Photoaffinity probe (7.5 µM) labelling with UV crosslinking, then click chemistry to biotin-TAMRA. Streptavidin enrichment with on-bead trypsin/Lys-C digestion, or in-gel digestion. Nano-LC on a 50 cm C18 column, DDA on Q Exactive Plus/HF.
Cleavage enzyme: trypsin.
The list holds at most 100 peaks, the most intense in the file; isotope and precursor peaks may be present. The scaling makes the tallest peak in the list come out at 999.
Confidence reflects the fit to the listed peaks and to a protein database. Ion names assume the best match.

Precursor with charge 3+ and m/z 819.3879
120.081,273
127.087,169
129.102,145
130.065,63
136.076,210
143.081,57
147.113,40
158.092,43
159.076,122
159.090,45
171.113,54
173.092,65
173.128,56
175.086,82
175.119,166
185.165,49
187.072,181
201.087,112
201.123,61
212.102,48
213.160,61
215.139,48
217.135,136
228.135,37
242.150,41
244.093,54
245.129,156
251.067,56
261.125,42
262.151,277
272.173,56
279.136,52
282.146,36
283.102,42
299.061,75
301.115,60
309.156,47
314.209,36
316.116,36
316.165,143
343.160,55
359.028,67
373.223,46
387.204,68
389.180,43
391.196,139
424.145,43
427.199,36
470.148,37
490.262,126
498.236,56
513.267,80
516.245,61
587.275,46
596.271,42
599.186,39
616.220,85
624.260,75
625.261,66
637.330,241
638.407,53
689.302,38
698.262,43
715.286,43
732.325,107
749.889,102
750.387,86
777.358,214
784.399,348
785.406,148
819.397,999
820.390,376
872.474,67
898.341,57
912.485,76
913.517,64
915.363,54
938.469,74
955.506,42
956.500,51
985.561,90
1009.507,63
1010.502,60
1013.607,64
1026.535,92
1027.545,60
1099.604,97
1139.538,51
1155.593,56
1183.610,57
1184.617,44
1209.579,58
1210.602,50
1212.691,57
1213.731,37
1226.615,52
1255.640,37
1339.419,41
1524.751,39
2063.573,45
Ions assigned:
  784.399 y6+
  262.151 y2+
  120.081 imm. F
  637.330 y5+
  187.072 b2+
  175.119 y1+
  785.406 y6+ 13C
  316.165 internal PFA
  391.196 y3+
  490.262 y4+
  159.076 a2+
  1026.535 y8+
  616.220 b6+
  938.469 y7-NH3+
  387.204 internal PFAA
  1009.507 y8-NH3+
  516.245 internal PFAAE
  1010.502 y8-NH3+ 13C
  301.115 internal EGN
  1027.545 y8+ 13C
  1209.579 y10-NH3+
  898.341 b9-NH3+
  1155.593 y9+
  343.160 internal NEV
  915.363 b9+
  1226.615 y10+
  698.262 b7-NH3+
  715.286 b7+
  158.092 y1-NH3+
  955.506 y7+
  283.102 internal EGN-H2O
  1524.751 y13-NH3+
  470.148 b5-NH3+
  316.116 b3+
Putative peptide: DAEGNEVAEPFAAEAK(+43.01)FFVESR
Probability: 0.90
Mods: carbamylation on K16; Chemical formula: C108H158N28O38; Calculated mass: 2455.1292 Da; Precursor mass error: +5.2 ppm; Intensity explained: 38%; Cleavages seen: 15 of 21; Taxon: Salpingoeca rosetta; Measured neutral mass: 2455.142 Da